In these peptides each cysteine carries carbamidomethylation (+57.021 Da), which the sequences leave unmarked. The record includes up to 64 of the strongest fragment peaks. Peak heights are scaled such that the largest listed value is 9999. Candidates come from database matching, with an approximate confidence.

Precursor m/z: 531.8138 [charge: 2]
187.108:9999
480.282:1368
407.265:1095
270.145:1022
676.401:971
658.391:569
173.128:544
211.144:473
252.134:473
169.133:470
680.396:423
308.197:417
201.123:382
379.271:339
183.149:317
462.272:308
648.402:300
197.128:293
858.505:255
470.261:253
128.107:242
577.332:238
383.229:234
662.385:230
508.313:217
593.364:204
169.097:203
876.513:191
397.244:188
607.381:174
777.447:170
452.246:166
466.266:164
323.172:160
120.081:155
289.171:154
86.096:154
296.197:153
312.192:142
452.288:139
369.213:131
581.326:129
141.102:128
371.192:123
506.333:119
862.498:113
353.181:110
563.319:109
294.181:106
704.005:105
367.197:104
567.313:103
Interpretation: VTPATPLPVPA
Est. probability: 99%
Other contenders: none
Molecular formula: C50H83N11O14
Mass error: +0.9 ppm
Backbone bonds with an ion: 7 of 10
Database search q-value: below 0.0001
Protein match: ATP-dependent zinc metalloprotease FTSH 2 (KIW84_072256, A0A9D4ZU44)
Location: 685-695
Neutral mass: 1061.613 Da
Order taken from the database: V1-T2, P3-A4, P10-A11
Peak assignments:
y(2): 187.11
int. PATPL: 480.28
int. PLPV: 407.27
int. TPA: 270.15
y(7)-H2O: 676.40
a(2): 173.13
int. PL: 211.14
int. TPA-H2O: 252.13
int. PV-CO: 169.13
b(7): 680.40
int. PLP: 308.20
b(2): 201.12
int. PL-CO: 183.15
int. PV: 197.13
b(9)-H2O: 858.51
b(5): 470.26
int. PATPLP: 577.33
y(4): 383.23
b(7)-H2O: 662.39
y(6): 593.36
y(2)-H2O: 169.10
b(9): 876.51
b(8): 777.45
b(5)-H2O: 452.25
immonium L/I: 86.10
int. TPL: 312.19
b(4): 369.21
int. TPAT: 371.19
y(9): 862.50
int. PVP: 294.18
int. PATP: 367.20
b(6): 567.31

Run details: Sample species: Lathyrus oleraceus. Sample conditions: material: chloroplast membrane fraction; extract: sucrose gradient membrane fraction, in-gel tryptic digest. Proteins were digested with trypsin. The mass spectrometer used for acquisition was Orbitrap Eclipse.